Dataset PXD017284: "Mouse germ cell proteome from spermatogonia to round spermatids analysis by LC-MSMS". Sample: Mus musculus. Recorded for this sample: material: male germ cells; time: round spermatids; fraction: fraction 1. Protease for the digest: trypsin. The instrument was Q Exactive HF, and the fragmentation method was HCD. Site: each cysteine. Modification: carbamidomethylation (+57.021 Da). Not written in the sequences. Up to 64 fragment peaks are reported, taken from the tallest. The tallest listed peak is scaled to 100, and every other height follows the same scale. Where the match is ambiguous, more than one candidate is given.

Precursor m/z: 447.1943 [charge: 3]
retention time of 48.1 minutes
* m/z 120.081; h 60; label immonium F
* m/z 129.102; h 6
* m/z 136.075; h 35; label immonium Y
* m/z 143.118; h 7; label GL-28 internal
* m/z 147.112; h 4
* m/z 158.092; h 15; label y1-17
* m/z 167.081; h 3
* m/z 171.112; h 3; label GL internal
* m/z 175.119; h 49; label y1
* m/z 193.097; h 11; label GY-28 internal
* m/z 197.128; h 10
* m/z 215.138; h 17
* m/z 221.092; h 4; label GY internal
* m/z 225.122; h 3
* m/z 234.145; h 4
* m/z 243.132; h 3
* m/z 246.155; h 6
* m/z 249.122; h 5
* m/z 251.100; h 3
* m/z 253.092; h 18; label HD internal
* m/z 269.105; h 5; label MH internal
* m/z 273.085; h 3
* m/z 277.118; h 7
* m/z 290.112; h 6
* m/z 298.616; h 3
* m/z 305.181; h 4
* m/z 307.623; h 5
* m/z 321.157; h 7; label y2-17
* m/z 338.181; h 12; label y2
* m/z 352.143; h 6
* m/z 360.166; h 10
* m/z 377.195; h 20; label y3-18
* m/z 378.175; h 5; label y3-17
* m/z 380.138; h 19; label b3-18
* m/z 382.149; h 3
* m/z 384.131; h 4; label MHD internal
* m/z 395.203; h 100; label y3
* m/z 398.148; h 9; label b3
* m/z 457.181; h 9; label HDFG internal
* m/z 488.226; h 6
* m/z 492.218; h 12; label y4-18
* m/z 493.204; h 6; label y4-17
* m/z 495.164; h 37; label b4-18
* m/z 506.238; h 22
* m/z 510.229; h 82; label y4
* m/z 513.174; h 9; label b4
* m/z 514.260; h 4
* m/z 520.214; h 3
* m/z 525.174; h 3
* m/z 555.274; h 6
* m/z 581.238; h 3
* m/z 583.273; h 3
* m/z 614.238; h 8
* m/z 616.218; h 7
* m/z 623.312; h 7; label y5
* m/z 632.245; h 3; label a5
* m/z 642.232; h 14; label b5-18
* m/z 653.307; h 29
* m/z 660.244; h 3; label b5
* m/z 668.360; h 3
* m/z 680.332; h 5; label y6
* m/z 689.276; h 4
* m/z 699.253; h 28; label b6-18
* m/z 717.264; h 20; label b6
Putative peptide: EMHDFGLDGYR
P(correct): 0.99
Also possible: none
Elemental formula: C58H82N16O19S; Theoretical neutral mass: 1338.5663 Da; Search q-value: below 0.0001; Protein match: Sperm acrosome membrane-associated protein 3 (Spaca3, Q9D9X8); Position in protein: 104-114; Protein's organism: Mus musculus; Neutral mass: 1338.561 Da